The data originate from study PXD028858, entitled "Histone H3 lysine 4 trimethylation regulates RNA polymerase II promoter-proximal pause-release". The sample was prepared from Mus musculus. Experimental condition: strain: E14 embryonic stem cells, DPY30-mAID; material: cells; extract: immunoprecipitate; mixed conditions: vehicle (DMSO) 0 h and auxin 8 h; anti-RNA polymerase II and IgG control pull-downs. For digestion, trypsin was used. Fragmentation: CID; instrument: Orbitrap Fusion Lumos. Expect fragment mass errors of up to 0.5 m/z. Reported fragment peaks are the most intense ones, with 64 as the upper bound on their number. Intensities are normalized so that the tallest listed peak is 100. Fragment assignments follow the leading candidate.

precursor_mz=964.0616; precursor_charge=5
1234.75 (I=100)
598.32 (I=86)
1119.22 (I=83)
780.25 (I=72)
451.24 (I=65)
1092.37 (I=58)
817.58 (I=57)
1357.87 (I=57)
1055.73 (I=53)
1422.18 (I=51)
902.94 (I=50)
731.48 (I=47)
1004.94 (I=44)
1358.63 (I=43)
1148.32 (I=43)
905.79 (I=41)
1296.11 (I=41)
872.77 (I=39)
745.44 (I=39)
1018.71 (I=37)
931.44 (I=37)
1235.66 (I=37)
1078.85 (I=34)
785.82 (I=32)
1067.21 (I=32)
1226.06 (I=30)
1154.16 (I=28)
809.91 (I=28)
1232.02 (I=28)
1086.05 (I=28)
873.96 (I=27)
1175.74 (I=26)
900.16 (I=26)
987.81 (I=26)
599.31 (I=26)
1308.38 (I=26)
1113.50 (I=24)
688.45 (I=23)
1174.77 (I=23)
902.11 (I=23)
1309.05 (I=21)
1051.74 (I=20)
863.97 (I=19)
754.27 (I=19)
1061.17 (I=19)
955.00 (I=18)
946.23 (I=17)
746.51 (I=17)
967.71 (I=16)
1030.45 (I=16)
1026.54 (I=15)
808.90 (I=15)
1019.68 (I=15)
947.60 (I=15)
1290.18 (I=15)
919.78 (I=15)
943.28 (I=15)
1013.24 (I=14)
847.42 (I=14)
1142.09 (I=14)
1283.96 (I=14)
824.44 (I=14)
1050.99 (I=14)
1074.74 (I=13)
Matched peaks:
* 1234.75 = b20 2+
* 598.32 = y2
* 451.24 = y1
* 1357.87 = b22 2+
* 731.48 = y10 2+
* 745.44 = y3
* 931.44 = y5
* 599.31 = y2 iso1
* 1308.38 = b21 2+
* 1174.77 = y19 2+
* 1051.74 = y17 2+
* 754.27 = b11 2+
* 746.51 = y3 iso1
* 1030.45 = y6
Best candidate: [TMTpro]-DYGPRPDADSESDNSDNNTIFVQGLGEGVSTDQVGEFFK[TMTpro] with an M+1 precursor
Match probability: 85%
Close rivals: none
Modified residues: a TMTpro tag on the N-terminus and a TMTpro tag on K39
Elemental formula: C195[13C]14H314N50[15N]4O76
Theoretical neutral mass: 4814.2717 Da
Bonds covered: 10 of 38
Species: Mus musculus
Observed mass: 4815.272 Da (M+1 peak)
Order not shown by the fragments: D1-E11, S12-I20, Q23-V29, S30-Q33, G35-E36